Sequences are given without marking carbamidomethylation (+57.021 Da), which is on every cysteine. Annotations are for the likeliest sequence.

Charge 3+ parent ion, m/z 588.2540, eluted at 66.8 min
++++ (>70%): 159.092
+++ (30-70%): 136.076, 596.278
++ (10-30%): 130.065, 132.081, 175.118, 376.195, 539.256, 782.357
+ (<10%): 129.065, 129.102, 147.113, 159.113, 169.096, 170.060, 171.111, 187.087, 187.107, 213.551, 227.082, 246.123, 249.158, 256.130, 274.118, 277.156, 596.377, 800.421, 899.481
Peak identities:
y1 +R 175.118
y3 +SN 376.195
y4 +Y 539.256
y5 +G 596.278
y6 +W 782.357
b2 +VS 187.107
b2-H2O 169.096
b3-H2O 256.130
a2 159.113
internal-SW-CO 246.123
internal-SW 274.118
imm Y 136.076
imm W 159.092
Proposed peptide: VSSWYDNEWGYSNR (confidence 0.90)
PTMs: none
Formula: C79H103N21O26
Precursor mass error: +1.1 ppm
Bond coverage: 6 of 13
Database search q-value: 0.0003

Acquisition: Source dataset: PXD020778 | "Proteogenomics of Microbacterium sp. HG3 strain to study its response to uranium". This one is from Microbacterium sp. Recorded for this sample: strain: HG3. Enzyme used for proteolysis: trypsin. Data acquired on Q Exactive HF.